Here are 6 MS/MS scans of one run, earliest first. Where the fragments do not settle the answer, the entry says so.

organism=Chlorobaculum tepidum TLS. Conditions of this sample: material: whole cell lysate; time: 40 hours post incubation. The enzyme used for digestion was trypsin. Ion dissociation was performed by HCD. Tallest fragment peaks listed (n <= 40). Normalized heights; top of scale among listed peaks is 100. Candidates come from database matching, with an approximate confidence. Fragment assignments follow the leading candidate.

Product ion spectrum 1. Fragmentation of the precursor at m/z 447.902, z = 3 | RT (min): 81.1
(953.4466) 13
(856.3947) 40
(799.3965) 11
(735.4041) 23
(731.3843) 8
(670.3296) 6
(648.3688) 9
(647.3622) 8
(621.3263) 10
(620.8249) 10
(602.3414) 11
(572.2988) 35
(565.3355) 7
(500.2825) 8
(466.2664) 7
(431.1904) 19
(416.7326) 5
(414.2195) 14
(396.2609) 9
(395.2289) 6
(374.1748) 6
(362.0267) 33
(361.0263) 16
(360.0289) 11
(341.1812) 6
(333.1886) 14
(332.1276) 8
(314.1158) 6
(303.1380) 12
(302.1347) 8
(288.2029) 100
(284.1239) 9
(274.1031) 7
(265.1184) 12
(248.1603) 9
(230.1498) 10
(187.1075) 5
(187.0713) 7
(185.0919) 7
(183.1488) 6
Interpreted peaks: 288.2029 y2 +LR | 500.2825 y4 +PD | 572.2988 y9²⁺ | 620.8249 y10²⁺ +P | 414.2195 y10³⁺ | 284.1239 internal-PGE | 431.1904 internal-EW(ox)V | 621.3263 y10²⁺ iso1
Top hit: TPGEW(ox)VRPDLR 0.35; none of these 0.65

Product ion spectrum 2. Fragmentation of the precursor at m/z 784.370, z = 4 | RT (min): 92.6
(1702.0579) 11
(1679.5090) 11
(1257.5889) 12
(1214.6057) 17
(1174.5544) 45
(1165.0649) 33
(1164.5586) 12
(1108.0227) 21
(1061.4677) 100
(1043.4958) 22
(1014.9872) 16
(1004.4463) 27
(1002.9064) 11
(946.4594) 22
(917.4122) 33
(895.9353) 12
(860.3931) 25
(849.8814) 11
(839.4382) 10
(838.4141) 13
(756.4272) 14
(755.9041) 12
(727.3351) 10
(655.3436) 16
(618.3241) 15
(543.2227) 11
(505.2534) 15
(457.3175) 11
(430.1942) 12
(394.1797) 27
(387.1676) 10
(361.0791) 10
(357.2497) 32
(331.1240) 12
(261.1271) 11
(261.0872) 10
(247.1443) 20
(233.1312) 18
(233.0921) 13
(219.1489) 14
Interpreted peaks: 838.4141 y15²⁺ | 895.9353 y16²⁺ +D | 946.4594 y17²⁺ +T | 1014.9872 y18²⁺ +H | 1043.4958 y19²⁺ +G | 1108.0227 y20²⁺ +E | 1164.5586 y21²⁺ +I | 756.4272 y6-NH3 | 261.0872 b2-NH3
Top hit: YNDTN(deam)VVIEGHTDNTGTEASNQILSERR 0.70; YN(deam)DTNVVIEGHTDNTGTEASNQILSERR 0.15; none of these 0.15
From protein: OmpA family protein (CT1353, Q8KCR0)

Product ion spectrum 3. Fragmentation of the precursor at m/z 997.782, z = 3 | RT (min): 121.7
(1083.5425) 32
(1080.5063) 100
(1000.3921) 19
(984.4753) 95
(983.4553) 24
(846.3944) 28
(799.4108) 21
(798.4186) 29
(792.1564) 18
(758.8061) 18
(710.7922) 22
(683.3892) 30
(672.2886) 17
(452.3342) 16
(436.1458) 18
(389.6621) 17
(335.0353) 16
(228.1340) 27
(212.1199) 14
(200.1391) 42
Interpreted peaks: 683.3892 y5 | 798.4186 y6 +D | 984.4753 y8 +AD | 1083.5425 y9 +V | 710.7922 b13-NH3²⁺
Top hit: QDASSYKPDEDSNIENNVADDVVFYR selected as M+1 0.55; none of these 0.45

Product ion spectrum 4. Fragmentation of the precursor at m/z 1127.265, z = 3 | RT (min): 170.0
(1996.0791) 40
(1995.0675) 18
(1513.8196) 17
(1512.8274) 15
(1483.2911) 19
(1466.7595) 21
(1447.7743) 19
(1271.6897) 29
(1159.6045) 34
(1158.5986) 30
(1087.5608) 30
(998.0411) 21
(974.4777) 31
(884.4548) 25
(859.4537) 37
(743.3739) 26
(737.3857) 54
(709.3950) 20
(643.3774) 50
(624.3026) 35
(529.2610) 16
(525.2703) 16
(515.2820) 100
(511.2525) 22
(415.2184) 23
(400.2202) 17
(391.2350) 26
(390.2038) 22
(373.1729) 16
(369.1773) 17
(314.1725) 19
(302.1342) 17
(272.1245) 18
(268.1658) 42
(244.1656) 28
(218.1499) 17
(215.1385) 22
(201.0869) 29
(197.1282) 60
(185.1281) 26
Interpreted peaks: 218.1499 y2 +AK | 515.2820 y5 +PAE | 643.3774 y6 +K | 859.4537 y8 +TD | 974.4777 y9 +D | 1087.5608 y10 +I | 1158.5986 y11 +A | 1271.6897 y12 +I | 1512.8274 y15 +GAL | 1995.0675 y20 | 998.0411 y20²⁺ | 215.1385 b2 +LT | 415.2184 b4 +AE | 400.2202 y4-H2O | 197.1282 b2-H2O | 268.1658 b3-H2O | 525.2703 b6-H2O | 185.1281 internal-AL | 201.0869 internal-AE | 272.1245 internal-AEA | 302.1342 internal-TAE | 369.1773 internal-PAEA | 373.1729 internal-TAEA | 1159.6045 y11 iso1 | 1513.8196 y15 iso1 | 1996.0791 y20 iso1
Top hit: LTAEAGVLESYIHPGSQLGALIAIDTDKPAEAK selected as M+1 0.90
Formula: C150H244N38O50
From protein: Elongation factor Ts (tsf, Q8KBK7)
Stretches of unproven order: L1-T2, A3-E4, A5-H13, P14-L18, G19-L21, T26-D27, P29-E31, A32-K33

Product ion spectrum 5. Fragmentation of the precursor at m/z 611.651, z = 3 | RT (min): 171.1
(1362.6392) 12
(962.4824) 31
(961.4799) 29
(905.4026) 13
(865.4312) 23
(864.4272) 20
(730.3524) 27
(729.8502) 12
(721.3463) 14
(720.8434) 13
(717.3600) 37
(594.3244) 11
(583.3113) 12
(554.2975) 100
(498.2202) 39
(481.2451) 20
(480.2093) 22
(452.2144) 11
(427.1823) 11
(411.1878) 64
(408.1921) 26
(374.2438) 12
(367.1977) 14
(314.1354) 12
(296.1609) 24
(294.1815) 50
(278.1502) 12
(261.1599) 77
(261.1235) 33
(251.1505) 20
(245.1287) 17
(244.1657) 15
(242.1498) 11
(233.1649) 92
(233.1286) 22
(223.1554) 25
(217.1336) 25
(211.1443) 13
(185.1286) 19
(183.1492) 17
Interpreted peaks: 294.1815 y2 +FK | 554.2975 y4 +PY | 717.3600 y5 +Y | 864.4272 y6 +F | 961.4799 y7 +P | 481.2451 y7²⁺ | 729.8502 y12²⁺ | 261.1599 b2 +IF | 374.2438 b3 +L | 720.8434 y12-H2O²⁺ | 233.1649 a2 | 183.1492 internal-LP-CO | 211.1443 internal-LP | 217.1336 internal-PF-CO | 233.1286 internal-YP-CO | 245.1287 internal-PF | 261.1235 internal-YP | 278.1502 internal-PPT-H2O | 296.1609 internal-PPT | 314.1354 internal-PTD | 408.1921 internal-PFY | 411.1878 internal-PPTD | 498.2202 internal-PPTDS | 721.3463 y12-H2O²⁺ iso1 | 730.3524 y12²⁺ iso1 | 865.4312 y6 iso1 | 962.4824 y7 iso1
Top hit: IFLPPTDSPFYPYFK selected as M+1 0.99
Formula: C94H126N16O22
From protein: Transcriptional regulator (CT1571, Q8KC55)
Stretches of unproven order: I1-F2, P4-S8, P12-Y13, F14-K15

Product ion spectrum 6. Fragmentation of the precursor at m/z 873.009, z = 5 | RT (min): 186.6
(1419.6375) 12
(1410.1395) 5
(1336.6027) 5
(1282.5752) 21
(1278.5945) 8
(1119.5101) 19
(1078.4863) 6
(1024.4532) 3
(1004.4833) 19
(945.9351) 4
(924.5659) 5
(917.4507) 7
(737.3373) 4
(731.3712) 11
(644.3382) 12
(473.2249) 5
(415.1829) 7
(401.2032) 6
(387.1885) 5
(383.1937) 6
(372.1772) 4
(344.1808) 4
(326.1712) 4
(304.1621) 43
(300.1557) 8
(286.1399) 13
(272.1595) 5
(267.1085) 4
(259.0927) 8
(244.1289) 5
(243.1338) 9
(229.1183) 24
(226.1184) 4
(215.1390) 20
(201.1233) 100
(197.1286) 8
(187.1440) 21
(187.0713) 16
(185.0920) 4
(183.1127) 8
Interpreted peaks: 304.1621 y2 +ER | 644.3382 y5 +PKD | 731.3712 y6 +S | 917.4507 y7 +W | 1004.4833 y8 +S | 1119.5101 y9 +D | 1282.5752 y10 +Y | 1419.6375 y11 +H | 1078.4863 y17²⁺ | 1278.5945 y21²⁺ | 229.1183 b2 +DL | 286.1399 b3 +G | 415.1829 b4 +E | 201.1233 a2 | 387.1885 a4 | 185.0920 internal-SP | 187.0713 internal-GE | 187.1440 internal-IT-CO | 197.1286 internal-IT-H2O | 215.1390 internal-IT | 243.1338 internal-EI | 244.1289 internal-DK | 259.0927 internal-EE | 267.1085 internal-EH | 272.1595 internal-TGL | 300.1557 internal-LGE | 326.1712 internal-EIT-H2O | 344.1808 internal-EIT | 372.1772 internal-IEE | 401.2032 internal-GEIT | 473.2249 internal-TIEE
Top hit: DLGEITIEEIDKWFDTGLEHEGWNLHYDSWSPKDER selected as M+1 0.90
Formula: C196H279N49O65
From protein: Hydrolase, haloacid dehalogenase-like family (CT1315, Q8KCU5)
Stretches of unproven order: D1-L2, I5-D15, T16-E19, H20-L25, P32-D34, E35-R36